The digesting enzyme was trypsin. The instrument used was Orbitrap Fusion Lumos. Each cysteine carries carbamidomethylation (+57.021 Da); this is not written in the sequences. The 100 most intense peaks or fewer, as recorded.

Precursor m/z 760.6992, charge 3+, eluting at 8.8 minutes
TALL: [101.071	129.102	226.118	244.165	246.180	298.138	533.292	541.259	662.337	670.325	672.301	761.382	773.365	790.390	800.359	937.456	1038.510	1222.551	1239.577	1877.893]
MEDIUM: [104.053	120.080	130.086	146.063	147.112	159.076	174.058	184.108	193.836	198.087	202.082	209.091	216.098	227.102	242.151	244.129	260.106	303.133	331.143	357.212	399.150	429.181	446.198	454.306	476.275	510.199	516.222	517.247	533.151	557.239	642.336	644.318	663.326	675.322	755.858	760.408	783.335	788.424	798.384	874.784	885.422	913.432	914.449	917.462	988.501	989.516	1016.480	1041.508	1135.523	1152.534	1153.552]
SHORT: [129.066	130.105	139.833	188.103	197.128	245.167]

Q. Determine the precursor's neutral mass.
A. 2279.076 Da, where the mass equals 3 times (m/z − 1.00728).

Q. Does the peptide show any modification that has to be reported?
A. No, nothing to report.

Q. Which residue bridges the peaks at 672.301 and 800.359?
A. A gap of 128.058 fits glutamine (Q), residue mass 128.059.

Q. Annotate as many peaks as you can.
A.
147.112  y1+ +K
246.180  y2+ +V
476.275  y4+ +TE
533.292  y5+ +G
662.337  y6+ +E
790.390  y7+ +Q
937.456  y8+ +F
1038.510  y9+ +T
1152.534  y10+ +N
1239.577  y11+ +S
244.129  b2+ +DK
541.259  b5+ +PEA
672.301  b6+ +M
800.359  b7+ +Q
913.432  b8+ +L
1041.508  b9+ +Q
129.102  y1-H2O+
130.086  y1-NH3+
357.212  y3-H2O+
644.318  y6-H2O+
773.365  y7-NH3+
1135.523  y10-NH3+
1222.551  y11-NH3+
675.322  y12-H2O++
226.118  b2-H2O+
227.102  b2-NH3+
783.335  b7-NH3+
159.076  internal GT
188.103  internal QS-CO
198.087  internal QS-H2O
202.082  internal SN
216.098  internal QS
242.151  internal QL
260.106  internal MQ
298.138  internal PEA
331.143  internal AMQ
429.181  internal PEAM
557.239  internal PEAMQ
670.325  internal PEAMQL
101.071  imm Q
104.053  imm M
120.080  imm F
130.105  y1-H2O+ isotope

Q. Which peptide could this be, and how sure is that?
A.
1. DKPEAMQLQSNTFQEGTEVK: 0.99

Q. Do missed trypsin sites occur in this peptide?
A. No missed cleavages.

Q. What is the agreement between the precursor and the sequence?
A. Theoretical m/z 760.6986; mass error +0.8 ppm.

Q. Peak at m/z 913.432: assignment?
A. That peak, m/z 913.432, is b8+: the first 8 residues (DKPEAMQL), charge 1+.